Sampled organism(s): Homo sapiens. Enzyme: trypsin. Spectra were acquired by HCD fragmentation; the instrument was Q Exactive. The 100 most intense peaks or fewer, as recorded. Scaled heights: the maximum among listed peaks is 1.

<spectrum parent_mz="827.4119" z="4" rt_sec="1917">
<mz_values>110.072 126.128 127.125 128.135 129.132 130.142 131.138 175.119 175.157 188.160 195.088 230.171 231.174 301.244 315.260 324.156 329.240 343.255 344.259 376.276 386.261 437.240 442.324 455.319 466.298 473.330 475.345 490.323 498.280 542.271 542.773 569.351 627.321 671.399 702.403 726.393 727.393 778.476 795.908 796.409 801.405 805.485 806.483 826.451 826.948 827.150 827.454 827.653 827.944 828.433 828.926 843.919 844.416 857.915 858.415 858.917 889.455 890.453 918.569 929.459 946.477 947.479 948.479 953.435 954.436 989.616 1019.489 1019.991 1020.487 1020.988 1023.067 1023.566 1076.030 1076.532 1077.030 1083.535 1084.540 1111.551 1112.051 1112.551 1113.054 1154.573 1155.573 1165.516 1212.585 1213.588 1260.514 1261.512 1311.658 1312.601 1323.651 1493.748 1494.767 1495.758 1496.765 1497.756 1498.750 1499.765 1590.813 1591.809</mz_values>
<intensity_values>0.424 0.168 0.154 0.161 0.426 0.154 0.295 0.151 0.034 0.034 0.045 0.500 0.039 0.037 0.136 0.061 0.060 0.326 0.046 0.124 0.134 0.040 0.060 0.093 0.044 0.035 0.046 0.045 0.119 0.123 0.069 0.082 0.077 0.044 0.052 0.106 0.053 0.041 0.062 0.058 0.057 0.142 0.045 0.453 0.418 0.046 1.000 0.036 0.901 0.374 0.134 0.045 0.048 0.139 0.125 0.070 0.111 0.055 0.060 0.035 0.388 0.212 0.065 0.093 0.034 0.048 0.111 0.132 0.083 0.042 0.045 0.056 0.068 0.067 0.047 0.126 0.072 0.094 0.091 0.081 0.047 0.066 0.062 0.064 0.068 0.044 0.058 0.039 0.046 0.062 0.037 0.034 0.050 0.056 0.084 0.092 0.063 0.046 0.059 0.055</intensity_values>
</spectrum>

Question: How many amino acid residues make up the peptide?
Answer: 26 residues in total.

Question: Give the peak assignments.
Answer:
175.119  y1 +R
498.280  y4 +HSV
627.321  y5 +E
726.393  y6 +V
889.455  y7 +Y
946.477  y8 +G
1083.535  y9 +H
542.271  y9²⁺
1154.573  y10 +A
1493.748  y13 +PEI
1590.813  y14 +P
795.908  y14²⁺
1023.067  y16²⁺ +PK[TMT6plex]
343.255  b1 +[TMT6plex]-L
569.351  b3 +PE
801.405  b5 +CE
929.459  y8-NH3
315.260  a1
195.088  int(HG)
324.156  int(PPE)
437.240  int(PPEI)
455.319  int(PK[TMT6plex])
110.072  immonium H
230.171  cleaved tag
126.128  reporter ion
127.125  reporter ion
128.135  reporter ion
129.132  reporter ion
130.142  reporter ion
131.138  reporter ion
231.174  cleaved tag+i
344.259  b1+i
542.773  y9²⁺+i
727.393  y6+i
796.409  y14²⁺+i
890.453  y7+i
947.479  y8+i
948.479  y8+2i
1023.566  y16²⁺+i
1084.540  y9+i
1155.573  y10+i
1591.809  y14+i

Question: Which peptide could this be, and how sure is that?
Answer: [TMT6plex]-LPECEADDGCPK[TMT6plex]PPEIAHGYVEHSVR, 99%

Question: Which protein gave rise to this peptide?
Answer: Haptoglobin (HP, P00738), residues 83 to 108.

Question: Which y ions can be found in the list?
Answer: y1, y4, y5, y6, y7, y8, y9, y10, y13, y14 and y16.

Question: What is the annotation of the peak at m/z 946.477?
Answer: The identity of the m/z 946.477 peak is y8: the last 8 residues (GYVEHSVR), charge 1+.

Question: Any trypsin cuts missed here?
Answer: No.